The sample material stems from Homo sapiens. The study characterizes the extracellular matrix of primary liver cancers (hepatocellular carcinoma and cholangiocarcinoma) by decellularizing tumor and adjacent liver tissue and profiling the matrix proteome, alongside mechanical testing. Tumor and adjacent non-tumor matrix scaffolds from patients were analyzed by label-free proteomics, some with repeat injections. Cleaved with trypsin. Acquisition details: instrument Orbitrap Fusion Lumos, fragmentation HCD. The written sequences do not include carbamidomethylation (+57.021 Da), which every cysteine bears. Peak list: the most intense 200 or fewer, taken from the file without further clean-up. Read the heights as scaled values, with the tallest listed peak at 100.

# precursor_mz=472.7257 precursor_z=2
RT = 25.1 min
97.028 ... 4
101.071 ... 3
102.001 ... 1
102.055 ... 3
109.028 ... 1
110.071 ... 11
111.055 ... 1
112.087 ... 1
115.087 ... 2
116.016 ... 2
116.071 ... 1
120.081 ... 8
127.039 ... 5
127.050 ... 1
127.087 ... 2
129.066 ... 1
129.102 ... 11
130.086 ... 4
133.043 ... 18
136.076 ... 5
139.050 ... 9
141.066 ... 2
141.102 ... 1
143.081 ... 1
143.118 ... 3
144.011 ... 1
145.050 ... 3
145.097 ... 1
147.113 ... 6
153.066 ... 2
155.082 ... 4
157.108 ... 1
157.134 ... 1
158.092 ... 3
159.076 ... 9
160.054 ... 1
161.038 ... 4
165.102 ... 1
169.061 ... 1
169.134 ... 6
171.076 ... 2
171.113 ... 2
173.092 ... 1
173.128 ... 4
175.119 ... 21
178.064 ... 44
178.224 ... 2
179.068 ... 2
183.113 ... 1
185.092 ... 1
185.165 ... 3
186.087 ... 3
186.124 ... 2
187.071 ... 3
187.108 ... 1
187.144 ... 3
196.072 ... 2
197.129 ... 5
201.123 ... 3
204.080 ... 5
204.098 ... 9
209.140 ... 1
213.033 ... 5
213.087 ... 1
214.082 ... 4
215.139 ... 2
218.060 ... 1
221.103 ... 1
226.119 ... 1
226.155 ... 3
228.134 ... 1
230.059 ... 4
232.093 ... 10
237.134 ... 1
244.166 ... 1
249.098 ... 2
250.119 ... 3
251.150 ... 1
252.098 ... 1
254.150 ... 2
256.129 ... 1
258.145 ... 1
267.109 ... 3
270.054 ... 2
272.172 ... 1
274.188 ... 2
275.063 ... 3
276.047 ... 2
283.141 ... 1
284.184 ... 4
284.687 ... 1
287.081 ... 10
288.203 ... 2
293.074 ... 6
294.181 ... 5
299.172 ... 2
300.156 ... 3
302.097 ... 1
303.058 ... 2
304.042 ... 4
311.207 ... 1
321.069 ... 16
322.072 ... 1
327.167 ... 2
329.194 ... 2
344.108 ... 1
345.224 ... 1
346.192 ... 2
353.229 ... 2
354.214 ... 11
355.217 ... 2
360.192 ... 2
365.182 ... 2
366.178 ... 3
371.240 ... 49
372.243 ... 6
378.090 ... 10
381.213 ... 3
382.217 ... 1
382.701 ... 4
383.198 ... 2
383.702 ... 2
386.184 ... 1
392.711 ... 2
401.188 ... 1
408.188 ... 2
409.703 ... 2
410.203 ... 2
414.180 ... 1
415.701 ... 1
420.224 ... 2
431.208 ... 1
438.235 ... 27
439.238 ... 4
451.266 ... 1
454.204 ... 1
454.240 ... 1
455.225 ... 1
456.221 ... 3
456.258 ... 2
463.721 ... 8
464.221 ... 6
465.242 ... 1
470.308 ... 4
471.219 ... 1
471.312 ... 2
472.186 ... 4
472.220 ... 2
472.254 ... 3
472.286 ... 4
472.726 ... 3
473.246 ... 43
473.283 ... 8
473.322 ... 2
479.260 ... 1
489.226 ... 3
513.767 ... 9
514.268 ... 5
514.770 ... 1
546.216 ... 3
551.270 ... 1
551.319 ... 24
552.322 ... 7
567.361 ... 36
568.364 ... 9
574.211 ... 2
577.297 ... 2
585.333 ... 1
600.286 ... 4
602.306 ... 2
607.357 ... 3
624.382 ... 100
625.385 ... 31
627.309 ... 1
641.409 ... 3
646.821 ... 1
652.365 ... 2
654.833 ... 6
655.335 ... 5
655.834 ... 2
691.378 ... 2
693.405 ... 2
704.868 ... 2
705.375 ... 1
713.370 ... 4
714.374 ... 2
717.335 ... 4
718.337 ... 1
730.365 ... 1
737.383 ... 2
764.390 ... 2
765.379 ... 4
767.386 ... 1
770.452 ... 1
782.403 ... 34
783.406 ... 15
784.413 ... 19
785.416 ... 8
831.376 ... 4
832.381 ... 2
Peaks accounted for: y1 +R (175.119), y2 +V (274.188), y3 +P (371.240), y4 +V (470.308), y5 +P (567.361), y5²⁺ (284.184), y6 +G (624.382), y7 +C (784.413), y7²⁺ (392.711), b2 +CC (321.069), b3 +G (378.090), b5 +PV (574.211), y1-H2O (157.108), y1-NH3 (158.092), y3-H2O (353.229), y3-NH3 (354.214), y6-NH3 (607.357), y7-NH3 (767.386), b2-H2O (303.058), a1 (133.043), a2 (293.074), a5 (546.216), precursor-H2O²⁺ (463.721), precursor²⁺ (472.726), internal-GP-CO (127.087), internal-GP (155.082), internal-PV-CO (169.134), internal-PV (197.129), internal-CG (218.060), internal-GPV (254.150), internal-PVP (294.181), internal-CGPV (414.180), imm. R-NH3 (112.087), y5²⁺ M+1 (284.687), b2 M+1 (322.072), y3-NH3 M+1 (355.217), y3 M+1 (372.243), precursor-H2O²⁺ M+1 (464.221), y4 M+1 (471.312), y5 M+1 (568.364), y6 M+1 (625.385), y7 M+1 (785.416)
Peptide: CCGPVPVR (firm, 99%)
Monoisotopic mass: 943.4368 Da | Intensity explained: 41% | Specificity: one end was not made by the enzyme | Residues the ladder does not order: none